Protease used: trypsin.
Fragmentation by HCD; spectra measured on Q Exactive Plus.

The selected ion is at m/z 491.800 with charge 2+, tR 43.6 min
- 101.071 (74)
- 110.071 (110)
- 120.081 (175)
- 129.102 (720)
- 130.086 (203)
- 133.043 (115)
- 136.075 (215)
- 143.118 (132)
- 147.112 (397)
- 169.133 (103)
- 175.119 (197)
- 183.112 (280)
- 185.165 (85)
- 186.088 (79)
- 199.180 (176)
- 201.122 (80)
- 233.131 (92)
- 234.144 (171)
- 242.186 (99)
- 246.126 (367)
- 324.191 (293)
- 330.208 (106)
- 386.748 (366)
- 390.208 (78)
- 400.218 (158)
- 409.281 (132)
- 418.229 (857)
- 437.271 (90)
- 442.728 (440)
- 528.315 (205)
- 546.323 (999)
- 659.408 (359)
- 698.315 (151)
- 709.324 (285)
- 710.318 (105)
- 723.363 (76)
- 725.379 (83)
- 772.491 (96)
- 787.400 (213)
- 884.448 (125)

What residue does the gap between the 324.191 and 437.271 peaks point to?
The gap equals 113.080 and corresponds to leucine or isoleucine (L/I), which has a residue mass of 113.084.

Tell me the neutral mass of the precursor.
Take the m/z, subtract 1.00728, multiply what remains by 2, and you get 981.585 Da.

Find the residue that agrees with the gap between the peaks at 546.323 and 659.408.
The gap is 113.085, which matches leucine or isoleucine (L/I), residue mass 113.084.

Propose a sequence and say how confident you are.
[-17.0265]-QVLIKPSSK
How sure: 99%

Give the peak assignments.
y1 147.112, y2 234.144, y4 418.229, y5 546.323, y6 659.408, y6²⁺ 330.208, y7 772.491, y7²⁺ 386.748, b3 324.191, b4 437.271, y1-H2O 129.102, y1-NH3 130.086, y4-H2O 400.218, y5-H2O 528.315, a2 183.112, a4 409.281, internal IK 242.186, Imm-Q 101.071

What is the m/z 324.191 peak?
m/z 324.191: b3, the first 3 residues (QVL), charge 1+.

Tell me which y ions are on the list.
y1, y2, y4, y5, y6 and y7.